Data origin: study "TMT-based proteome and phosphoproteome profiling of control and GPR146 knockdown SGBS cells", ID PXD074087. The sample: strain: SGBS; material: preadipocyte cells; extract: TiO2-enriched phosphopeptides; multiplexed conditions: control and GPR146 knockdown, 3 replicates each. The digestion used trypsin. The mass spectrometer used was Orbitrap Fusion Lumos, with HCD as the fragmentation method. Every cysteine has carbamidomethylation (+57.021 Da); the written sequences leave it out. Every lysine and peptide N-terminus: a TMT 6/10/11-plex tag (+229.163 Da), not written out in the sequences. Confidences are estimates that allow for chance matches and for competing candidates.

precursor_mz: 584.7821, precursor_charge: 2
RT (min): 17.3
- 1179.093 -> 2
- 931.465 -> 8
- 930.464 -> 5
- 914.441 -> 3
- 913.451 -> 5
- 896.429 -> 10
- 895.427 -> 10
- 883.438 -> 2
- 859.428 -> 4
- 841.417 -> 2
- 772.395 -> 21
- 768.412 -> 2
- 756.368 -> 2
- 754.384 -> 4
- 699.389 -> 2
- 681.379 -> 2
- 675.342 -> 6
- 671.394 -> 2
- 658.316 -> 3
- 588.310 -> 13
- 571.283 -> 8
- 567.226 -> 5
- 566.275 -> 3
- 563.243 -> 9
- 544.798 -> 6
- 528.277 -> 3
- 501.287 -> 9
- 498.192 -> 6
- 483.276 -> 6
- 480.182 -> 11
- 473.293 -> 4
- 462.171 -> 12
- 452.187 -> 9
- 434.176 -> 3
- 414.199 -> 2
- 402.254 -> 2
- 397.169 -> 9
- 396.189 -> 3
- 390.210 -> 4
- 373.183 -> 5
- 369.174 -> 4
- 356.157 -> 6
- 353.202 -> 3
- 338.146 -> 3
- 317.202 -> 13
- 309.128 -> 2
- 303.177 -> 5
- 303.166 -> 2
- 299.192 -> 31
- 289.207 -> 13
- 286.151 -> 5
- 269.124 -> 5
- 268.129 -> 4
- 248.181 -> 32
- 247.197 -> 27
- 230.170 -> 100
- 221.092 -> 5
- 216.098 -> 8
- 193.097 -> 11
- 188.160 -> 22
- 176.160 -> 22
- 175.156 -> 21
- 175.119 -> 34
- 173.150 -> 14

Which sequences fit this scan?
* S(ph)PSPTSQR (99%)

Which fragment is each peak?
175.119 = y1, 230.170 = cleaved tag, 286.151 = y2-NH3, 303.177 = y2, 369.174 = a1, 373.183 = y3-NH3, 390.210 = y3, 397.169 = b1, 414.199 = int(PTSQ), 483.276 = b3-H3PO4, 563.243 = b3-H2O, 571.283 = y5-NH3, 588.310 = y5, 658.316 = y6-NH3, 675.342 = y6, 681.379 = b5-H3PO4, 754.384 = y7-H2O, 768.412 = b6-H3PO4, 772.395 = y7

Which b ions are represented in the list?
b1.

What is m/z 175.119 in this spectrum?
m/z 175.119 is assigned as y1, that is, the last residue (R), charge 1+.